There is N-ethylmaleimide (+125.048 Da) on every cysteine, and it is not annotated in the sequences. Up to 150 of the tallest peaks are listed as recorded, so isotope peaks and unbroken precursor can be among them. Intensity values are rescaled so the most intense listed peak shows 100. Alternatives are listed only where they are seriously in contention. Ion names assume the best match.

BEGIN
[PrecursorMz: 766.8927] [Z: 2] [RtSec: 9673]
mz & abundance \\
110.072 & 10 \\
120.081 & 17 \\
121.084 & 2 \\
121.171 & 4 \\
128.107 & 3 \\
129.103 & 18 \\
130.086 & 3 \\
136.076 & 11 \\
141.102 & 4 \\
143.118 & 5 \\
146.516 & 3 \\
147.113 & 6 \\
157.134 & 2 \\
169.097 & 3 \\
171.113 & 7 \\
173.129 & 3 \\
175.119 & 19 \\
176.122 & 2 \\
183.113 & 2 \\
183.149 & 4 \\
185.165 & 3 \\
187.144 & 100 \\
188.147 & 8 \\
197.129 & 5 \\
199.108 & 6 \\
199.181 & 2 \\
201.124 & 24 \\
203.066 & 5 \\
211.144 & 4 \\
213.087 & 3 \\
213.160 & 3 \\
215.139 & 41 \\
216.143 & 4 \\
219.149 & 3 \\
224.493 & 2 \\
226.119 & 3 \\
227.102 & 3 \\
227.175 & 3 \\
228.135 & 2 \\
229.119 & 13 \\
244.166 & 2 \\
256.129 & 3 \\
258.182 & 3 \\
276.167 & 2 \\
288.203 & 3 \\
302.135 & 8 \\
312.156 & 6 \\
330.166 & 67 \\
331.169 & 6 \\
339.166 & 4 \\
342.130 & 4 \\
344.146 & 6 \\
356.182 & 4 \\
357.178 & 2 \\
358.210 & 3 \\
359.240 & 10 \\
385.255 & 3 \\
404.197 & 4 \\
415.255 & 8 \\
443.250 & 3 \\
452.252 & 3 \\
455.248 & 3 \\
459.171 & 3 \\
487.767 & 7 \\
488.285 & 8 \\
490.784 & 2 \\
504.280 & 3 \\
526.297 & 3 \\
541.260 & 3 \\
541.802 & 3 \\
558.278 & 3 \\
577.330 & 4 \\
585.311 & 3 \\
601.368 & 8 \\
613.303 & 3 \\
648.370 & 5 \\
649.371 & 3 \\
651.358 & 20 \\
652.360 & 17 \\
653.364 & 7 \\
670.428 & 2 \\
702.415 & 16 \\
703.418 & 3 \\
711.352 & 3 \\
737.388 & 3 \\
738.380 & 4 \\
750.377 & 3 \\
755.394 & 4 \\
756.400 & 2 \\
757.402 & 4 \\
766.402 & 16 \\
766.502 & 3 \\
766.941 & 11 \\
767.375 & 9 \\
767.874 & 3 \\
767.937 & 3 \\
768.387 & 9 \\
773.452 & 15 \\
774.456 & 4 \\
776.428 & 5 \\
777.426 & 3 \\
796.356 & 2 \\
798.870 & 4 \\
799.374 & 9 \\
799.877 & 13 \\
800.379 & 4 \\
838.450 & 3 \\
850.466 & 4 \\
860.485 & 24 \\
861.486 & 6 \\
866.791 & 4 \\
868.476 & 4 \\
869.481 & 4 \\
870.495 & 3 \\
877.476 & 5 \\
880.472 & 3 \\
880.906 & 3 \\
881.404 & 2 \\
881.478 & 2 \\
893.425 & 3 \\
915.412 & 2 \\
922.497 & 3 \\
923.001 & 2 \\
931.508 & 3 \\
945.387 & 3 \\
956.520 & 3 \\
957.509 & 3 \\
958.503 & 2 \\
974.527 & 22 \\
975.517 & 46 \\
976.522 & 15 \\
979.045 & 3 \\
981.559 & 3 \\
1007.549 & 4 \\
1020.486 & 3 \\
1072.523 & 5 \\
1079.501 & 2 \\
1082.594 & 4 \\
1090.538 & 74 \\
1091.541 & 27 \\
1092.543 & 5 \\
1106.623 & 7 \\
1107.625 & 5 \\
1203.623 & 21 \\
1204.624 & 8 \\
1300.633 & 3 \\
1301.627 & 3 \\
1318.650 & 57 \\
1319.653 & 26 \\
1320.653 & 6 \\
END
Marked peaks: y1 = 175.119, y1 M+1 = 176.122, a2 = 187.144, a2 M+1 = 188.147, b2-H2O = 197.129, int LD-CO = 201.124, int DS = 203.066, b2 = 215.139, b2 M+1 = 216.143, int LD = 229.119, y2 = 288.203, b3-H2O = 312.156, b3 = 330.166, b3 M+1 = 331.169, int DID = 344.146, y3 = 359.240, a4 = 415.255, b4 = 443.250, int DIDD = 459.171, y4 = 488.285, b5 = 558.278, y5 = 601.368, y6 = 702.415, y6 M+1 = 703.418, y7 = 773.452, y7 M+1 = 774.456, y8 = 860.485, y8 M+1 = 861.486, y9-H2O = 957.509, y9 = 975.517, y9 M+1 = 976.522, y10-H2O = 1072.523, y10 = 1090.538, y10 M+1 = 1091.541, y10 M+2 = 1092.543, y11 = 1203.623, y11 M+1 = 1204.624, y12-H2O = 1300.633, y12-NH3 = 1301.627, y12 = 1318.650, y12 M+1 = 1319.653, y12 M+2 = 1320.653
Best candidate: TLDIDDSATLEALR
Conf.: 99%
PTMs: none; Elemental formula: C64H109N17O26; Theoretical neutral mass: 1531.7730 Da; Precursor mass error: -1.4 ppm; Explained intensity: 59%; Bonds covered: 12 of 13; Species: Drosophila melanogaster; Residues the ladder does not order: T1-L2

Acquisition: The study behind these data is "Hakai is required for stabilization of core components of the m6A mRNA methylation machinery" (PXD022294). The specimen is from Drosophila melanogaster. Experimental condition: strain: S2R+; material: cells; genotype: control knockdown (lacZ dsRNA). Cleaved with trypsin. Fragmentation by HCD; spectra measured on Q Exactive Plus.